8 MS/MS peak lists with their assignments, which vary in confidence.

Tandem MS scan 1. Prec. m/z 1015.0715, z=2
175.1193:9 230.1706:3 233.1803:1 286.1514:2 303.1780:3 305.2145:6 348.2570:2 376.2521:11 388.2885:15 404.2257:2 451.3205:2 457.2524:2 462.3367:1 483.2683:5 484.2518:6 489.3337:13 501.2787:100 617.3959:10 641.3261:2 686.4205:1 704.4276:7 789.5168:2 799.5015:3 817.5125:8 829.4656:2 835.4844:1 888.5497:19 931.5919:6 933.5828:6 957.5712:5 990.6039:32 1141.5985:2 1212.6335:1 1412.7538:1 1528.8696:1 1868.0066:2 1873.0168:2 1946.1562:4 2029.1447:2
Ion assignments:
- 175.12: y1
- 303.18: y2
- 404.23: y3
- 501.28: y4
- 933.58: y5
- 990.60: y6
- 1141.60: y7
- 1212.63: y8
- 1412.75: y10
- 376.25: b1
- 489.33: b2
- 617.40: b3
- 704.43: b4
- 817.51: b5
- 888.55: b6
- 1528.87: b9
- 286.15: y2-NH3
- 483.27: y4-H2O
- 484.25: y4-NH3
- 686.42: b4-H2O
- 799.50: b5-H2O
- 348.26: a1
- 789.52: a5
- 2029.14: prec
- 641.33: C[+47.9847]GK[+304.2071] internal
- 305.21: cleaved tag
Candidates: {"[+304.2071]-ALQSLAC[+47.9847]GK[+304.2071]PTQR": "weak"}

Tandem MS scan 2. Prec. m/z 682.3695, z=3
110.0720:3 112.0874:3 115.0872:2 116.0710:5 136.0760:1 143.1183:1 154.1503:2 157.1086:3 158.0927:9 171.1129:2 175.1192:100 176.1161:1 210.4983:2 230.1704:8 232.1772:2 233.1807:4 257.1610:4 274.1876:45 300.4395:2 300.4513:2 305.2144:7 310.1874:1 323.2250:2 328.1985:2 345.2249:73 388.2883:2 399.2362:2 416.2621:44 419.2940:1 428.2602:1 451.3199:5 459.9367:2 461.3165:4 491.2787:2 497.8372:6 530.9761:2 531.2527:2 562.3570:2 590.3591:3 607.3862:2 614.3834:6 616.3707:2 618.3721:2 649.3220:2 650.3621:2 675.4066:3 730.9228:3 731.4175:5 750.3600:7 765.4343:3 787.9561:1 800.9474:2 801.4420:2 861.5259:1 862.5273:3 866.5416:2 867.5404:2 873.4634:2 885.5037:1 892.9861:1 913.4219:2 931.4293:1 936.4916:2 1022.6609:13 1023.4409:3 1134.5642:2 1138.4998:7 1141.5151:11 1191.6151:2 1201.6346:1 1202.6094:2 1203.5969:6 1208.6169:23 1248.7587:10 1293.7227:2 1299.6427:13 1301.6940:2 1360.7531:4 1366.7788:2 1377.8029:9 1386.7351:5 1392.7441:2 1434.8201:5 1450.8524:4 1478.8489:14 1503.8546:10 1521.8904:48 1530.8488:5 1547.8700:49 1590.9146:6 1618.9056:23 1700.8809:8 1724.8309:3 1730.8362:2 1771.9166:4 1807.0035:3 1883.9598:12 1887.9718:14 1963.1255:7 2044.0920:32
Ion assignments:
- 175.12: y1
- 274.19: y2
- 345.22: y3
- 416.26: y4
- 1023.44: y9
- 461.32: b1
- 590.36: b2
- 1022.66: b3
- 1248.76: b5
- 1377.80: b6
- 1478.85: b7
- 1700.88: b9
- 1771.92: b10
- 157.11: y1-H2O
- 158.09: y1-NH3
- 257.16: y2-NH3
- 328.20: y3-NH3
- 399.24: y4-NH3
- 616.37: b5-NH3++
- 730.92: b7-H2O++
- 731.42: b7-NH3++
- 1450.85: a7
- 143.12: AV-CO internal
- 171.11: AV internal
- 562.36: EK[+304.2071] internal
- 112.09: Imm-R-NH3
- 305.21: cleaved tag
Candidates: {"[+304.2071]-REK[+304.2071]PEETC[+47.9847]AAVR": "weak"}

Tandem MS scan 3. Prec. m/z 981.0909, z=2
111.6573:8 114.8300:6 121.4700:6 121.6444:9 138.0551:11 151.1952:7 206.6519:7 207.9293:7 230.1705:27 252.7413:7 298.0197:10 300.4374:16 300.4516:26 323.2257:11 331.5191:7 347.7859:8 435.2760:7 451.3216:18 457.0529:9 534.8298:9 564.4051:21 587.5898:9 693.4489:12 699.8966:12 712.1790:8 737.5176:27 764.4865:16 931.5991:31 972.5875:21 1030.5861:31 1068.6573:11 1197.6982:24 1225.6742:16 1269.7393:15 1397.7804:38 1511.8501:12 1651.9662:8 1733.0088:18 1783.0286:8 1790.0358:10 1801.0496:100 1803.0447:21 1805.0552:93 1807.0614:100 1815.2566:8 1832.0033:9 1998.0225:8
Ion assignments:
- 451.32: y1
- 564.41: y2
- 693.45: y3
- 764.49: y4
- 1030.59: y6
- 737.52: b1
- 931.60: b3
- 1068.66: b4
- 534.83: b4++
- 1197.70: b5
- 1397.78: b7
- 972.59: prec-NH3++
Candidates: {"(tmtpro)-K(tmtpro)GHHEAEIK(tmtpro)": "weak", "(tmtpro)-K(tmtpro)GHHEAELK(tmtpro)": "weak"}

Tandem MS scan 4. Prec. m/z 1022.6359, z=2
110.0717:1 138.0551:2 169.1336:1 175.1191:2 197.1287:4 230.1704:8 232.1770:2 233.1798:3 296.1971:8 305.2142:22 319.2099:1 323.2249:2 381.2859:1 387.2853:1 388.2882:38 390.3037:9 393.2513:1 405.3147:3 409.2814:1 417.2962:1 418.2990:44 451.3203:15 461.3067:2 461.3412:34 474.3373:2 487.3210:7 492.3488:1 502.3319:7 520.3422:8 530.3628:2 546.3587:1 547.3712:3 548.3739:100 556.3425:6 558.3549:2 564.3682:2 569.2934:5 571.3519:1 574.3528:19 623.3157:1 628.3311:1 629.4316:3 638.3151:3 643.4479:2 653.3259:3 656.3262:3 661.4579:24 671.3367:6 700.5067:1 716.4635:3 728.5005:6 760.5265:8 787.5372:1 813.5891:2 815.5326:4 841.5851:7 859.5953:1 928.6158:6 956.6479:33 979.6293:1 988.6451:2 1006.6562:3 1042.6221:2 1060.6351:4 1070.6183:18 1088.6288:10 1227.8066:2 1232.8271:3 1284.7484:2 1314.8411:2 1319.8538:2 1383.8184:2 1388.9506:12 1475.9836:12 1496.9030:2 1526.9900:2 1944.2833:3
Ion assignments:
- 451.32: y1
- 548.37: y2
- 661.46: y3
- 760.53: y4
- 859.60: y5
- 956.65: y6
- 1388.95: y7
- 1475.98: y8
- 418.30: b1
- 569.29: b2
- 656.33: b3
- 1088.63: b4
- 1284.75: b6
- 1383.82: b7
- 1496.90: b8
- 530.36: y2-H2O
- 643.45: y3-H2O
- 638.32: b3-H2O
- 1070.62: b4-H2O
- 390.30: a1
- 628.33: a3
- 1060.64: a4
- 169.13: PV-CO internal
- 197.13: PV internal
- 296.20: PVV internal
- 409.28: PVVL internal
- 492.35: SK[+304.2071]-CO internal
- 502.33: SK[+304.2071]-H2O internal
- 520.34: SK[+304.2071] internal
- 629.43: K[+304.2071]PV internal
- 653.33: C[+47.9847]SK[+304.2071]-H2O internal
- 671.34: C[+47.9847]SK[+304.2071] internal
- 716.46: SK[+304.2071]PV internal
- 728.50: K[+304.2071]PVV internal
- 305.21: cleaved tag
Candidates: {"[+304.2071]-IC[+47.9847]SK[+304.2071]PVVLPK[+304.2071]": "weak"}

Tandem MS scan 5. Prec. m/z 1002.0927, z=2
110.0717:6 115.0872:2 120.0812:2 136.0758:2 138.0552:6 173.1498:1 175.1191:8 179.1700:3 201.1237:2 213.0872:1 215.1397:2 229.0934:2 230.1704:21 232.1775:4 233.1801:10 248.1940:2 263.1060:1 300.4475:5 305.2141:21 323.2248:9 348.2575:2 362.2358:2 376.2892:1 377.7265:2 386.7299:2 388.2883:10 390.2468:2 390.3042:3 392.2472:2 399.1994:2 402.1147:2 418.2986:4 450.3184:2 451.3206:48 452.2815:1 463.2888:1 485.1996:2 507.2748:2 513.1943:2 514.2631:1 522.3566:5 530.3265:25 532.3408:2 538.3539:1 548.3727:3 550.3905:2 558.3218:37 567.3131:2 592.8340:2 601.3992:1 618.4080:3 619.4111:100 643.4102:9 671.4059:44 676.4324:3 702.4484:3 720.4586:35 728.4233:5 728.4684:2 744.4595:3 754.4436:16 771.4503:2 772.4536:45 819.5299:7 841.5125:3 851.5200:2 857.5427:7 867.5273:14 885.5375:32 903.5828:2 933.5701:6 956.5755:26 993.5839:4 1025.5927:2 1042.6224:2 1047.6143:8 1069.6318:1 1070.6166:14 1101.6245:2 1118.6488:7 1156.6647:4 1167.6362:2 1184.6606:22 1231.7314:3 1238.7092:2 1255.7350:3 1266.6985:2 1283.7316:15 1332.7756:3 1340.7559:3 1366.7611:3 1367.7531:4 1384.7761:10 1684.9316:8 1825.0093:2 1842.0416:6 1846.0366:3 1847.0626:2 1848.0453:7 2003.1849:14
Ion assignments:
- 451.32: y1
- 522.36: y2
- 619.41: y3
- 720.46: y4
- 819.53: y5
- 933.57: y6
- 1047.61: y7
- 1118.65: y8
- 1231.73: y9
- 1332.78: y10
- 558.32: b3
- 671.41: b4
- 772.45: b5
- 885.54: b6
- 956.58: b7
- 1070.62: b8
- 1184.66: b9
- 1283.73: b10
- 1384.78: b11
- 601.40: y3-H2O
- 702.45: y4-H2O
- 1101.62: y8-NH3
- 754.44: b5-H2O
- 867.53: b6-H2O
- 1167.64: b9-NH3
- 1266.70: b10-NH3
- 1366.76: b11-H2O
- 1367.75: b11-NH3
- 530.33: a3
- 643.41: a4
- 744.46: a5
- 857.54: a6
- 1042.62: a8
- 1156.66: a9
- 1255.74: a10
- 993.58: prec-NH3++
- 2003.18: prec
- 201.12: VT internal
- 215.14: LT internal
- 229.09: NN internal
- 399.20: ANNV internal
- 305.21: cleaved tag
Candidates: {"(tmtpro)-D(-h2o)GVLTLANNVTPAK(tmtpro)": "strong"}

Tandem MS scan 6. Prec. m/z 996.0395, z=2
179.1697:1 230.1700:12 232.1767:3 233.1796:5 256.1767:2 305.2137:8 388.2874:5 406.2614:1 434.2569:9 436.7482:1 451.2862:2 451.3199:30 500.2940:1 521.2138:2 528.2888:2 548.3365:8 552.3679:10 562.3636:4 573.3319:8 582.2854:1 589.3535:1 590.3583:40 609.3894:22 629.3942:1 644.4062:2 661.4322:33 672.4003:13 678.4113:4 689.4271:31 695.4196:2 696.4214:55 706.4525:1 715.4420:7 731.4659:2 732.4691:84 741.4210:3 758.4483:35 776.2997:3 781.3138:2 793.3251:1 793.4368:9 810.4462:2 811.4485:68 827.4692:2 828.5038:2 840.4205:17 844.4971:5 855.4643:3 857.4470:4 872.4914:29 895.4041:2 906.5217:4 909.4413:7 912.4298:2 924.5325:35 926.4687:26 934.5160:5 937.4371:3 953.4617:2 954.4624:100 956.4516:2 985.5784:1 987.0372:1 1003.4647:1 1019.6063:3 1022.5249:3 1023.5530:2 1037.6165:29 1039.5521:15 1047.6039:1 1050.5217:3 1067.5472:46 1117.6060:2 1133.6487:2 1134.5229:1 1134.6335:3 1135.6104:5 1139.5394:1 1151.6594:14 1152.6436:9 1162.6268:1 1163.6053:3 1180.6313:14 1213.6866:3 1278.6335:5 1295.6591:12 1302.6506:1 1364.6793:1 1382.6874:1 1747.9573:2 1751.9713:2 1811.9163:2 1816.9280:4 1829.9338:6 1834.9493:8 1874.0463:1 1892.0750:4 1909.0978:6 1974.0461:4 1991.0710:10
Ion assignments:
- 451.32: y1
- 552.37: y2
- 609.39: y3
- 696.42: y4
- 811.45: y5
- 924.53: y6
- 1037.62: y7
- 1151.66: y8
- 1302.65: y9
- 434.26: b1
- 590.36: b2
- 689.43: b3
- 840.42: b4
- 954.46: b5
- 1067.55: b6
- 1180.63: b7
- 1295.66: b8
- 1382.69: b9
- 678.41: y4-H2O
- 793.44: y5-H2O
- 906.52: y6-H2O
- 1019.61: y7-H2O
- 1133.65: y8-H2O
- 1134.63: y8-NH3
- 573.33: b2-NH3
- 672.40: b3-NH3
- 937.44: b5-NH3
- 1050.52: b6-NH3
- 1162.63: b7-H2O
- 1163.61: b7-NH3
- 1278.63: b8-NH3
- 1364.68: b9-H2O
- 406.26: a1
- 562.36: a2
- 661.43: a3
- 926.47: a5
- 1039.55: a6
- 1152.64: a7
- 987.04: prec-H2O++
- 1991.07: prec
- 256.18: RV internal
- 521.21: RVC[+47.9847]N internal
- 305.21: cleaved tag
Candidates: {"[+304.2071]-ERVC[+47.9847]NLIDSGTK[+304.2071]": "weak"}

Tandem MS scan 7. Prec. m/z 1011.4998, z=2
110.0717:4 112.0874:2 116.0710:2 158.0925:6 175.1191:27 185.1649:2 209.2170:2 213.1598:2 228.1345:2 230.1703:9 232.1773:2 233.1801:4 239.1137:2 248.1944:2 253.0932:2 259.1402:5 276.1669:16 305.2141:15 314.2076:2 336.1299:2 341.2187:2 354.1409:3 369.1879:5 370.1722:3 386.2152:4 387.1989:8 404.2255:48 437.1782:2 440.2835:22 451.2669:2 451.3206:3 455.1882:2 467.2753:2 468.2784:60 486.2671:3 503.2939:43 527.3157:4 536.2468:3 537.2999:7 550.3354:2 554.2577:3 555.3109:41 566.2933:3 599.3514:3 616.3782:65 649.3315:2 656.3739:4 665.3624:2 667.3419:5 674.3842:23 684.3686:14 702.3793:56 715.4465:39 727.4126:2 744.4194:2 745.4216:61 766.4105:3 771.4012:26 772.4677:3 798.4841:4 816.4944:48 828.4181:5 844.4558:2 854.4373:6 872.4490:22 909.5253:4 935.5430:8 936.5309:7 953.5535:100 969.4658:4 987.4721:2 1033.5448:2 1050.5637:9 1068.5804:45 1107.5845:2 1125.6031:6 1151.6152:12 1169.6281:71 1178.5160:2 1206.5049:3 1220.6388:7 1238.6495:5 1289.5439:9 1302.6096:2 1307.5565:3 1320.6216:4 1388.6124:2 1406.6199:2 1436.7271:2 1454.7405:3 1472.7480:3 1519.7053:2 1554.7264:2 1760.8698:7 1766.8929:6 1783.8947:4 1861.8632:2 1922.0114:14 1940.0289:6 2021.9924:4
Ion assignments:
- 175.12: y1
- 276.17: y2
- 404.23: y3
- 503.29: y4
- 616.38: y5
- 715.45: y6
- 816.49: y7
- 953.55: y8
- 1068.58: y9
- 1169.63: y10
- 1320.62: y11
- 1554.73: y13
- 468.28: b1
- 555.31: b2
- 702.38: b3
- 1206.50: b7
- 1307.56: b8
- 1406.62: b9
- 1519.71: b10
- 158.09: y1-NH3
- 259.14: y2-NH3
- 386.22: y3-H2O
- 387.20: y3-NH3
- 486.27: y4-NH3
- 599.35: y5-NH3
- 798.48: y7-H2O
- 935.54: y8-H2O
- 936.53: y8-NH3
- 1050.56: y9-H2O
- 1151.62: y10-H2O
- 1302.61: y11-H2O
- 537.30: b2-H2O
- 684.37: b3-H2O
- 1289.54: b8-H2O
- 1388.61: b9-H2O
- 440.28: a1
- 527.32: a2
- 674.38: a3
- 1178.52: a7
- 2021.99: prec
- 185.16: VL-CO internal
- 213.16: VL internal
- 228.13: VQ internal
- 239.11: HT internal
- 253.09: DH internal
- 314.21: TVL internal
- 336.13: TDH-H2O internal
- 341.22: LVQ internal
- 354.14: TDH internal
- 451.27: HTVL internal
- 455.19: TDHT internal
- 110.07: Imm-H
- 112.09: Imm-R-NH3
- 305.21: cleaved tag
Candidates: {"[+304.2071]-YSFC[+47.9847]TDHTVLVQTR": "weak"}

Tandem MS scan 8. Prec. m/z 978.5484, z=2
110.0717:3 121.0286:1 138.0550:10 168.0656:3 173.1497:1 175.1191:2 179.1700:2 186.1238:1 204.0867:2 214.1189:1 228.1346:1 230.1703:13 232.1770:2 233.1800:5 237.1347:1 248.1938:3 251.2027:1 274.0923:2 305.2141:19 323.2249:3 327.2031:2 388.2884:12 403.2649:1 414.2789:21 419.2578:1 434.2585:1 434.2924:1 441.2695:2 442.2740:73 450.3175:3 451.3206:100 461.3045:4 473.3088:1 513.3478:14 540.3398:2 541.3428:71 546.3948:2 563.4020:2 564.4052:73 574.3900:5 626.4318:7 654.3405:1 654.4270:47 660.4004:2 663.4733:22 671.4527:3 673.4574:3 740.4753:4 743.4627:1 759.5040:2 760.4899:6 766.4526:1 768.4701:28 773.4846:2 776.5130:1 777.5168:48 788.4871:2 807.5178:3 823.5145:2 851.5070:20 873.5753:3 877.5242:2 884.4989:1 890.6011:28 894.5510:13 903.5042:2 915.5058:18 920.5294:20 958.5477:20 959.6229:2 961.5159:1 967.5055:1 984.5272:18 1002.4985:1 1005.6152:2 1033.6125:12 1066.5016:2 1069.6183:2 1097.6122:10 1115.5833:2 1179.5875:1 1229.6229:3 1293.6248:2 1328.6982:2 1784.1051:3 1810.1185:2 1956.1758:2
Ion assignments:
- 451.32: y1
- 564.41: y2
- 663.47: y3
- 777.52: y4
- 890.60: y5
- 442.27: b1
- 541.34: b2
- 654.43: b3
- 768.47: b4
- 915.51: b5
- 1066.50: b6
- 1179.59: b7
- 1293.62: b8
- 434.29: y1-NH3
- 546.39: y2-H2O
- 759.50: y4-H2O
- 760.49: y4-NH3
- 873.58: y5-NH3
- 851.51: b5-CH4SO
- 1002.50: b6-CH4SO
- 1115.58: b7-CH4SO
- 1229.62: b8-CH4SO
- 1328.70: b9-CH4SO
- 414.28: a1
- 513.35: a2
- 626.43: a3
- 740.48: a4
- 186.12: NV-CO internal
- 214.12: NV internal
- 228.13: IN internal
- 327.20: VIN internal
- 110.07: Imm-H
- 305.21: cleaved tag
Candidates: {"[+304.2071]-HVINM[+15.9949]C[+47.9847]LNVIK[+304.2071]": "weak"}

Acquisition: The sample analysed here came from Homo sapiens. The sample was digested using trypsin. Acquisition instrument: Q Exactive HF-X. Peaks come from MaxQuant's processed lists, in which most multiply charged fragments are given as 1+.